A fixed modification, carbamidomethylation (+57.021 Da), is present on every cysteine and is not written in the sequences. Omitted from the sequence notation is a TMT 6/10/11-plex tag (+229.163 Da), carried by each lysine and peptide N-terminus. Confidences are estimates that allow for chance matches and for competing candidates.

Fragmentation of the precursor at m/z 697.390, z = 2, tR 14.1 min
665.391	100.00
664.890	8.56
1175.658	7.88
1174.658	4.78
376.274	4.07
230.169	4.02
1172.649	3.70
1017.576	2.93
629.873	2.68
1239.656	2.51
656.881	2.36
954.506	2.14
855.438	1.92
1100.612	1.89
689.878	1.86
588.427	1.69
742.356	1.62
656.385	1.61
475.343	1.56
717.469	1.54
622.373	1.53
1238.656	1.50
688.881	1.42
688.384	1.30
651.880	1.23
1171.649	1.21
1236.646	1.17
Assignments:
376.274,y(1) +K
475.343,y(2) +V
588.427,y(3) +L
717.469,y(4) +E
1017.576,y(7) +GNE
742.356,b(5)-CH4SO
855.438,b(6)-CH4SO
954.506,b(7)-CH4SO
665.391,precursor-CH4SO(2+)
688.384,precursor-H2O(2+)
688.881,precursor-NH3(2+)
230.169,whole tag
Call: M[Oxidation]GNEELVK, 90%
Modified residues: oxidation on M1 | Chemical formula: C54[13C]8H106N12[15N]2O19S | Source protein: UDP-galactopyranose mutase-like protein (CTHT_0002740, G0RZF1) | Location: 276-283 | Order not shown by the fragments: G2-E4

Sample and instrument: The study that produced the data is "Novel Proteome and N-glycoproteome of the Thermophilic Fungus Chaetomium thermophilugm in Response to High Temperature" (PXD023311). Taxon: Thermochaetoides thermophila. Recorded for this sample: strain: CGMCC 3.17990; material: mycelium; medium: CCM medium; time: 3 days growth; temperature: 30, 50 and 55 °C mixed in one TMT set; fraction: 7. Proteins were subjected to digestion with trypsin. Acquisition: HCD on Q Exactive Plus.